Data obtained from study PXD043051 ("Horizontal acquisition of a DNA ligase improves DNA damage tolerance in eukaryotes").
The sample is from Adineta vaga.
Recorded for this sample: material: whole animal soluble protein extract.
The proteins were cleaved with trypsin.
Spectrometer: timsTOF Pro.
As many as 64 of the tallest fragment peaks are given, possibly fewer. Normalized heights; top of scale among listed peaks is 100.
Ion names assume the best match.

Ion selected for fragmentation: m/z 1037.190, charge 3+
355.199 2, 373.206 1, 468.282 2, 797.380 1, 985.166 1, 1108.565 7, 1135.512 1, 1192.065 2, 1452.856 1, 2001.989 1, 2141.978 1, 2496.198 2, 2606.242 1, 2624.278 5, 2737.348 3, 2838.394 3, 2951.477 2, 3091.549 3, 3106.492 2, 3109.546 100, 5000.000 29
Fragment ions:
ion	m/z
y6+	797.380
y9+ +PTI	1108.565
y17+	2141.978
y18++ +Q	1135.512
y19++ +I	1192.065
y20+ +L	2496.198
y21+ +Q	2624.278
y22+ +I	2737.348
y23+ +T	2838.394
y24+ +L	2951.477
b4+	373.206
b17+	2001.989
y21-H2O+	2606.242
b4-H2O+	355.199
b5-H2O+	468.282
parent+	3109.546
Peptide matches: {"SALTIQLIQNHFIDEYDPTIEDSYRK": "90%"}
Elemental formula: C139H213N35O46; Share of listed intensity explained: 79%; Cleavages seen: 10 of 25